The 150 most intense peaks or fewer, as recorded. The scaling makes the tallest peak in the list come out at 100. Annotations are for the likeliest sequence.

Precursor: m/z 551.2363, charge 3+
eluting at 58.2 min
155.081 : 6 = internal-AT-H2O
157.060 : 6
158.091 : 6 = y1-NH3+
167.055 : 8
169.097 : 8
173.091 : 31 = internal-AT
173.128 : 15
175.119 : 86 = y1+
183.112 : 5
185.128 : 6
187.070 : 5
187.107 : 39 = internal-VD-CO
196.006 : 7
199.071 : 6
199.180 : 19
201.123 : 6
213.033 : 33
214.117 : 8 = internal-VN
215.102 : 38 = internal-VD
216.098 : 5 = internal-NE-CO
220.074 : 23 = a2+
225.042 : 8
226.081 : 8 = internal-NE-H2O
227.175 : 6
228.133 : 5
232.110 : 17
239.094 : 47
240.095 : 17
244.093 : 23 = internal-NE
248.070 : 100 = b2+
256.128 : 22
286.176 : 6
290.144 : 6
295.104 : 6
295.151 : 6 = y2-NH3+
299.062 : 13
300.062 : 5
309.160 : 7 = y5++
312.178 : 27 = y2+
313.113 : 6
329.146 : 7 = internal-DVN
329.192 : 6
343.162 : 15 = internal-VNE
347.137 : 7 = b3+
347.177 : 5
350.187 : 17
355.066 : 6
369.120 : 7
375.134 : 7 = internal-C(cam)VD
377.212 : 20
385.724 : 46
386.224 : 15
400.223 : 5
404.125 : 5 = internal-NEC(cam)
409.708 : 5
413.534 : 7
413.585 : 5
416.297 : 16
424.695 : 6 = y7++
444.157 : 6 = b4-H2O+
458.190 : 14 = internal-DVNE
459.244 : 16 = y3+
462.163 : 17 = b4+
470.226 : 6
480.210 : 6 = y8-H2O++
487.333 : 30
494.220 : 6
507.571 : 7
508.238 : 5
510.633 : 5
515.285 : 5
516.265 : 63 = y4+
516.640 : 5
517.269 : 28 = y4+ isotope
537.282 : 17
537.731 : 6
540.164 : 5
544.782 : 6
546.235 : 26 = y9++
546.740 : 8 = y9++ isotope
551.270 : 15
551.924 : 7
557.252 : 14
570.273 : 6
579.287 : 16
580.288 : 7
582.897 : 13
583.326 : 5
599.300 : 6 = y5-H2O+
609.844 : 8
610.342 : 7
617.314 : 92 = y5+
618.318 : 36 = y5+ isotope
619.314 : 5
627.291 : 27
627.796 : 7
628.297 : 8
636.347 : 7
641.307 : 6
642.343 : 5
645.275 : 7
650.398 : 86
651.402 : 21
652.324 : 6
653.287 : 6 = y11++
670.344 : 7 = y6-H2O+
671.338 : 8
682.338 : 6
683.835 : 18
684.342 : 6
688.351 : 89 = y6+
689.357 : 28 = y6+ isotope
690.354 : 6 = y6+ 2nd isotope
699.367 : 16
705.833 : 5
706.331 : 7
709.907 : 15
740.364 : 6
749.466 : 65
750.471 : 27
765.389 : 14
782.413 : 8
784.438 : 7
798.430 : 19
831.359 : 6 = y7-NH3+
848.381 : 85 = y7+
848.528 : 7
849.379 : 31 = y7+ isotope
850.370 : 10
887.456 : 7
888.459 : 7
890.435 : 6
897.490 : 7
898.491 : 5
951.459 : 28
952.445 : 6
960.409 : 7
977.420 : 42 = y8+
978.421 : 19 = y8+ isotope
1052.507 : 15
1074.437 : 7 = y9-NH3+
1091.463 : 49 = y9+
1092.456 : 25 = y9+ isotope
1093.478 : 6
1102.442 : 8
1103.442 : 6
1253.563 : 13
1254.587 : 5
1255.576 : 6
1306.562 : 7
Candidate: SC(cam)VDVNEC(cam)ATGFHR
Certainty: near certain, 99%
Molecular formula: C66H102N22O24S2 | Share of listed intensity explained: 49%

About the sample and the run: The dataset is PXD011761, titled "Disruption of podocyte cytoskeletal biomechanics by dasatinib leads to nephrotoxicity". Sample: Mus musculus. Experimental condition: strain: conditionally immortalized mouse podocyte line; material: differentiated podocytes (cultured cells); treatment: dasatinib; dose: 2 µM; time: 1 h treatment; extract: phosphotyrosine immunoprecipitation, in-gel trypsin digest. enzyme=trypsin. MS used: Q Exactive.